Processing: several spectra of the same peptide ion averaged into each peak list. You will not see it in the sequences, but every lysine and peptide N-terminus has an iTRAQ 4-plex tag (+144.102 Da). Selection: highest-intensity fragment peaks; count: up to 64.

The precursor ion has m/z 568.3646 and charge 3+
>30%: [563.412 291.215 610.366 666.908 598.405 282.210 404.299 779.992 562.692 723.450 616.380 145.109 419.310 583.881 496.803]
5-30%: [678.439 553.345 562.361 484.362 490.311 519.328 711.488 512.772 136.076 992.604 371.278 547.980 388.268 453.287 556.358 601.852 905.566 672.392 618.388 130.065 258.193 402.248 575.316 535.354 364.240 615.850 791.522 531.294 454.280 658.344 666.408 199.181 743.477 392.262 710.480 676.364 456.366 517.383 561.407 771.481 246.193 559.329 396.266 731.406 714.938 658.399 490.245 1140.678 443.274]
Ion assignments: y(1) +K 291.22, y(2) +K 563.41, y(2)^2+ 282.21, y(3) +D 678.44, y(4) +L 791.52, y(4)^2+ 396.27, y(5) +N 905.57, y(5)^2+ 453.29, y(6) +S 992.60, y(6)^2+ 496.80, y(7)^2+ +L 553.35, y(8)^2+ +N 610.37, y(9)^2+ +I 666.91, y(10)^2+ +I 723.45, b(1) +I 258.19, b(2) +I 371.28, b(3) +I 484.36, b(4) +N 598.41, b(5) +L 711.49, b(9) 1140.68, y(8)-NH3^2+ 601.85, y(9)-NH3^2+ 658.40, y(10)-NH3^2+ 714.94, a(3) 456.37, precursor-H2O^3+ 562.36, precursor-NH3^3+ 562.69, intact tag 145.11
Proposed sequence: IIINLSNLDKK [firm, 99%]
Cleavages seen: 10 of 10 | Residues whose order the peaks leave open: none

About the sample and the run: Derived from Plasmodium falciparum. Which fragmentation method? HCD.